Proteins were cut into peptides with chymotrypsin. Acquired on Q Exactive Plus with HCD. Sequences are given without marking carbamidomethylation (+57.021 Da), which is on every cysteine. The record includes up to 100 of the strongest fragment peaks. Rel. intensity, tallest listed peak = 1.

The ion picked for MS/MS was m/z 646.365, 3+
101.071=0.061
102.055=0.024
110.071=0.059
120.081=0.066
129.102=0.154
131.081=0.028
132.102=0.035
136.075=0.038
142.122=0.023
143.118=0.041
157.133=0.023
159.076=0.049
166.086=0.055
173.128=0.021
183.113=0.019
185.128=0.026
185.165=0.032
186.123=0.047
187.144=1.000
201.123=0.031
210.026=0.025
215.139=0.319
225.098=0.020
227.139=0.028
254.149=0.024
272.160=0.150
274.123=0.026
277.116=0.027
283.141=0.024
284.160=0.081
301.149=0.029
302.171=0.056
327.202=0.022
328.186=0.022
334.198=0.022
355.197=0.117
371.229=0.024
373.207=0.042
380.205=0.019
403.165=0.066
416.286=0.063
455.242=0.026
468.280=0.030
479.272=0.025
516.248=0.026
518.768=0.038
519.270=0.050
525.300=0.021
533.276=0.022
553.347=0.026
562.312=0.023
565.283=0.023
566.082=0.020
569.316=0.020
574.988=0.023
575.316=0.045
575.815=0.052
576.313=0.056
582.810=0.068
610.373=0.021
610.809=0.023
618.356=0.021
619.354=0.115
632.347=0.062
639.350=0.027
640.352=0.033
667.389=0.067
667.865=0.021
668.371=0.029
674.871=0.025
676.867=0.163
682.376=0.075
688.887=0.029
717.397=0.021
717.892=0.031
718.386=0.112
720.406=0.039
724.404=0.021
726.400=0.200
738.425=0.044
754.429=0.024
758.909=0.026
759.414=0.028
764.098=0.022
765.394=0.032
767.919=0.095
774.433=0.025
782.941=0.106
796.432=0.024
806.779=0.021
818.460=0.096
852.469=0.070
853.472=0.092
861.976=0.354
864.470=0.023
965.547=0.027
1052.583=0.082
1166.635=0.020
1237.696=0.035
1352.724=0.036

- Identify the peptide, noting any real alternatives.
  - TLSALVDGKSINAGGHKVGL | 99%

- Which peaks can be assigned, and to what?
  110.071 is H immonium; 131.081 is int. SA-CO; 132.102 is y1+; 157.133 is int. AL-CO; 159.076 is int. SA; 173.128 is int. LS-CO; 183.113 is int. LS-H2O; 185.128 is int. AL; 186.123 is int. GK; 187.144 is a2+; 201.123 is int. LS; 215.139 is b2+; 254.149 is int. LSA-H2O; 272.160 is int. LSA; 284.160 is b3-H2O+; 301.149 is int. DGK; 302.171 is b3+; 328.186 is int. LVD; 334.198 is y7++; 355.197 is b4-H2O+; 371.229 is int. SALV; 373.207 is b4+; 380.205 is int. GGHK; 416.286 is y4+; 468.280 is b5-H2O+; 553.347 is y5+; 574.988 is y18+++; 619.354 is y13++; 667.389 is y7+; 667.865 is y14-H2O++; 668.371 is y14-H2O++ isotope; 676.867 is y14++; 682.376 is b7-H2O+; 717.397 is y15-H2O++; 717.892 is y15-NH3++; 726.400 is y15++; 738.425 is y8+; 774.433 is y16-NH3++; 782.941 is y16++; 818.460 is y17++; 852.469 is y9+; 853.472 is y18-NH3++; 861.976 is y18++; 965.547 is y10+; 1052.583 is y11+; 1237.696 is y13+; 1352.724 is y14+